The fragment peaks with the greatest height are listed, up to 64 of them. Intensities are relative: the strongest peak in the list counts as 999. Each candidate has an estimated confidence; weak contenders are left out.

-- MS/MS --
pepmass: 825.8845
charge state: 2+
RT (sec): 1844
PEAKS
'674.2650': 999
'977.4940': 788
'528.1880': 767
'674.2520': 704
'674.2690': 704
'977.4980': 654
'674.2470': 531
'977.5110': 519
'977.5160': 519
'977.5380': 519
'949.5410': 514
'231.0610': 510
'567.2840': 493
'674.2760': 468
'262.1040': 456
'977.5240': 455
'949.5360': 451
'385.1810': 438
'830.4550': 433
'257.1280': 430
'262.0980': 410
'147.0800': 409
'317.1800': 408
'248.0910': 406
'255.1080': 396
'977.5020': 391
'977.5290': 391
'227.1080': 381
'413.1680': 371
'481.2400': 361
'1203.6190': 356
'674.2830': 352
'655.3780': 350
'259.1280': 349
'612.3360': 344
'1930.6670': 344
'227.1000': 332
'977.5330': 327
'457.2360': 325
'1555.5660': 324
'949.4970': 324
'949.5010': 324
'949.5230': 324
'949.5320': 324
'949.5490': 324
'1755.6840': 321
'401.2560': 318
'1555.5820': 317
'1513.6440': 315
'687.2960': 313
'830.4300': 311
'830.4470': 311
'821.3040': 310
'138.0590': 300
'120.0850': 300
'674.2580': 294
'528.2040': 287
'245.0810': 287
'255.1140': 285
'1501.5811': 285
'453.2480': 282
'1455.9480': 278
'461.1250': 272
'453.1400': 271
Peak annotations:
  262.1040 y2
  674.2650 y6
  830.4550 b7
  977.5240 b8
  1203.6190 b10
  245.0810 y2-17
  255.1080 b2-17
  949.5320 a8
Peptide call: DRIINAFFPEGEDQ (highly likely)
PTMs: none | Chemical formula: C73H107N19O25 | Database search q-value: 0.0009 | Source protein: Calcineurin B homologous protein 1 (CHP1, Q99653) | Protein positions: 64-77 | Species: Homo sapiens | Order taken from the database: D1-F7, P9-E10, G11-E12, D13-Q14

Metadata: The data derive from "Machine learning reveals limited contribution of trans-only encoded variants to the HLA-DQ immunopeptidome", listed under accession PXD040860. Sample species: Homo sapiens. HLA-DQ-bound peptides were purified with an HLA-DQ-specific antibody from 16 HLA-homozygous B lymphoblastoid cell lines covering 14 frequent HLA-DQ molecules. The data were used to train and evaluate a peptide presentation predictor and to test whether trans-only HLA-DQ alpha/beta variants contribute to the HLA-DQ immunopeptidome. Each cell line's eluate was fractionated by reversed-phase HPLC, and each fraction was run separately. Recorded for this sample: run type: fraction series; strain: IHW09084; material: HLA-homozygous B lymphoblastoid cells; medium: RPMI with 15% fetal bovine serum and sodium pyruvate; extract: HLA-DQ-bound peptides (SPVL3 antibody affinity eluate); fraction: RP-HPLC fraction 23. Data were acquired on peptides that had not been treated with a protease. Analysis was carried out on TripleTOF 5600.